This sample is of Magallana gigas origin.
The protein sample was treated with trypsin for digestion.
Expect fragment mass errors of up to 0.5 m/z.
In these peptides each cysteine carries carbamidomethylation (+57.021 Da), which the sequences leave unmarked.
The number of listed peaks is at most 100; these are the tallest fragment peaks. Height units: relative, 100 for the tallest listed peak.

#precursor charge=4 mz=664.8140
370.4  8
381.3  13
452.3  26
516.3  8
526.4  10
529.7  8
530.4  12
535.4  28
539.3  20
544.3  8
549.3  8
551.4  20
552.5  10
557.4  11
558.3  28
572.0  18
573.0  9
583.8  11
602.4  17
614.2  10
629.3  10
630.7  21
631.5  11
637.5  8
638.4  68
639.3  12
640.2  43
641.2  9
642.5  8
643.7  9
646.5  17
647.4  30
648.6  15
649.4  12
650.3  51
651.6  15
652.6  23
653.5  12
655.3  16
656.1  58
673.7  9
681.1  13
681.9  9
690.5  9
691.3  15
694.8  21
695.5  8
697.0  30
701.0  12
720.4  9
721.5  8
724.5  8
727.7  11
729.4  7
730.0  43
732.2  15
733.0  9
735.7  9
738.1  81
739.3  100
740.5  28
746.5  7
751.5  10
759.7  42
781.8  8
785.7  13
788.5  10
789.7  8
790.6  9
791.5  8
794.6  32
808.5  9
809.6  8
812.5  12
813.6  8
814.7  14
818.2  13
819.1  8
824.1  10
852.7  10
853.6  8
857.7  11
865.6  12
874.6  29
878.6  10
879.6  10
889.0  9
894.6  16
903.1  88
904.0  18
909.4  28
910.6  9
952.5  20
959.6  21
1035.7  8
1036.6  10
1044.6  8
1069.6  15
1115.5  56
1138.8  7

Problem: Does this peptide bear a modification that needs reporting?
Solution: None to report.

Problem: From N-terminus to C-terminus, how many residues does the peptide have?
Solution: Number of residues: 24.

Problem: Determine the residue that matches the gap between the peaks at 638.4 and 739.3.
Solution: The distance between the peaks is 100.9, which fits the residue mass of threonine (T), 101.0.

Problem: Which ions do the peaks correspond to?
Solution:
| m/z | ion |
|---|---|
| 381.3 | y3 +FSK |
| 452.3 | y4 +A |
| 551.4 | y5 +V |
| 638.4 | y6 +S |
| 739.3 | y7 +T |
| 1069.6 | y10 +CGI |
| 557.4 | b5 |
| 738.1 | b13²⁺ |
| 794.6 | b14²⁺ +I |
| 874.6 | b15²⁺ +C |
| 903.1 | b16²⁺ +G |
| 959.6 | b17²⁺ +I |
| 1138.8 | b21²⁺ |
| 539.3 | b5-H2O |
| 639.3 | y6 13C |
| 740.5 | y7 13C |

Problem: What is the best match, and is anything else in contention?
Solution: ADQEIGMYSHDNIICGITSVAFSK
Posterior probability: 0.99
Other candidates: -

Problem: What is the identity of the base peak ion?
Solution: Identity of m/z 739.3: y7 - the last 7 residues (TSVAFSK), charge 1+.